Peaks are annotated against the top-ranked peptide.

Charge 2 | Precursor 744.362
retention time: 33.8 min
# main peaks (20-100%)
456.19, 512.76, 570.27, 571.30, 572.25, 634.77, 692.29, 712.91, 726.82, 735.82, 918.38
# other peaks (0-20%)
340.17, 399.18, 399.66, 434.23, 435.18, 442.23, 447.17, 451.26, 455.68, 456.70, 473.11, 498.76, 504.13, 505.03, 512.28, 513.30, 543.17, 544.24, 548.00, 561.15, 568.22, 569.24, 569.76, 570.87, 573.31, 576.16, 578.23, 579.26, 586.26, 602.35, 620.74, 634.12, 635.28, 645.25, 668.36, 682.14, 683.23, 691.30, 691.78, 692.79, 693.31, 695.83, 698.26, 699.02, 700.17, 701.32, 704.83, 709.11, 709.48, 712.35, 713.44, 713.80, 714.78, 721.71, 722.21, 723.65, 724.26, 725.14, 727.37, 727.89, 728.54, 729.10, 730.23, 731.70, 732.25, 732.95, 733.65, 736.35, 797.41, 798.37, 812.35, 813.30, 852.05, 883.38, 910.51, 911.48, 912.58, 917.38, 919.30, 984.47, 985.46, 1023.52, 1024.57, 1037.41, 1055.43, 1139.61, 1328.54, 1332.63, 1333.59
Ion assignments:
- 578.23: y5
- 691.30: y6 +I
- 917.38: y8 +PE
- 434.23: b1 +(+304.21)-E
- 668.36: b3 +HP
- 797.41: b4 +E
- 910.51: b5 +I
- 1023.52: b6 +L
- 512.28: b6²⁺
- 570.27: b7²⁺ +D
- 634.77: b8²⁺ +E
- 692.29: b9²⁺ +D
- 447.17: y4-H2O
- 543.17: a2
- 735.82: prec-H2O²⁺
- 736.35: prec-NH3²⁺
Best match: (+304.21)-EHPEILDEDS
ID confidence: very high
Other possibilities: none close
Modified residues: a TMTpro tag on the N-terminus | Elemental formula: C57[13C]7H99N13[15N]2O25 | Calculated monoisotopic mass: 1486.7112 Da | Explained intensity: 33% | Bond coverage: 9 of 9 | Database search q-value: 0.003 | Protein match: Probable tRNA(His) guanylyltransferase (THG1L, Q9NWX6) | Taxon: Homo sapiens

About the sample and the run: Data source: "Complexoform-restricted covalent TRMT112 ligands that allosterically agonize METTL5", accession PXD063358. The sample was prepared from Homo sapiens. Sample details: strain: Ramos; material: cells; extract: streptavidin enrichment of probe-labelled proteins (protein-directed ABPP); method: TMT multiplex, MS3, Orbitrap; multiplexed conditions: DMSO or competitors FWG-1A, FWG-1B, FWG-2A, FWG-2B (50 µM, 3 h) followed by alkyne probes FWG-3A, FWG-3B, FWG-4A, FWG-4B (10 µM, 1 h); fraction: 01. Protease for the digest: trypsin. Fragmentation was done with CID. MS2 resolution: low (0.5 m/z tolerance).